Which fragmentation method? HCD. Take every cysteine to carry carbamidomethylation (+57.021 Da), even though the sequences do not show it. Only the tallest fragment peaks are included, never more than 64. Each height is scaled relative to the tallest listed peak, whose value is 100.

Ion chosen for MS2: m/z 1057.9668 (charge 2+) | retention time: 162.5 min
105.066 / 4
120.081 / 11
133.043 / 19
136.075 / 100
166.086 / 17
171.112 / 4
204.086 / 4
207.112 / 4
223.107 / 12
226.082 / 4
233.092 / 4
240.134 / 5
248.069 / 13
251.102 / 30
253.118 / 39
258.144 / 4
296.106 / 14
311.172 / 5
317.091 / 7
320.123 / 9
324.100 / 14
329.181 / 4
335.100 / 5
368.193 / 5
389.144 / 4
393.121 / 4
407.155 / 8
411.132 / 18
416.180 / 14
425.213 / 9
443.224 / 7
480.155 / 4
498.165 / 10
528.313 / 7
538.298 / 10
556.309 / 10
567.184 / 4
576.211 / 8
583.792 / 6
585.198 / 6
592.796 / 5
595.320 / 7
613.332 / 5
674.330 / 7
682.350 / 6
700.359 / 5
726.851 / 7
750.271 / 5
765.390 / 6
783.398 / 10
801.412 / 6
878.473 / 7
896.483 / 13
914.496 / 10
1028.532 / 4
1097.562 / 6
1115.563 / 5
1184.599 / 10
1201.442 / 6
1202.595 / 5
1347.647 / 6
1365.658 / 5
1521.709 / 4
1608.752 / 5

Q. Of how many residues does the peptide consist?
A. 22 residues.

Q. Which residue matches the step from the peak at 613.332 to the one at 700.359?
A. Here the gap is 87.027, a match for serine (S) with its residue mass of 87.032.

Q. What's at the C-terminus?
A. The residue is phenylalanine (F).

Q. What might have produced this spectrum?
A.
1. LGSAGGLGSTLGGSSYSSCYSF (confidence 0.99)

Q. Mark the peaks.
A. {"166.086": "y1", "253.118": "y2", "416.180": "y3", "576.211": "y4", "750.271": "y6", "1201.442": "y11", "171.112": "b2", "258.144": "b3", "329.181": "b4", "443.224": "b6", "556.309": "b7", "613.332": "b8", "700.359": "b9", "801.412": "b10", "914.496": "b11", "1028.532": "b13", "1115.563": "b14", "1202.595": "b15", "1365.658": "b16", "240.134": "b3-H2O", "311.172": "b4-H2O", "368.193": "b5-H2O", "425.213": "b6-H2O", "538.298": "b7-H2O", "595.320": "b8-H2O", "682.350": "b9-H2O", "783.398": "b10-H2O", "896.483": "b11-H2O", "1097.562": "b14-H2O", "1184.599": "b15-H2O", "1347.647": "b16-H2O", "1521.709": "b18-H2O", "528.313": "a7", "223.107": "int(SY-CO)", "233.092": "int(SY-H2O)", "248.069": "int(SC)", "251.102": "int(SY)", "296.106": "int(CY-CO)", "317.091": "int(SSC-H2O)", "324.100": "int(CY)", "335.100": "int(SSC)", "393.121": "int(SCY-H2O)", "411.132": "int(SCY)", "498.165": "int(YSSC)", "120.081": "F immonium", "133.043": "C(cam) immonium", "136.075": "Y immonium"}

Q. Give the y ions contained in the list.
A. y1, y2, y3, y4, y6 and y11.

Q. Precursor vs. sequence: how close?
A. Computed m/z 1057.9704, giving -3.4 ppm error.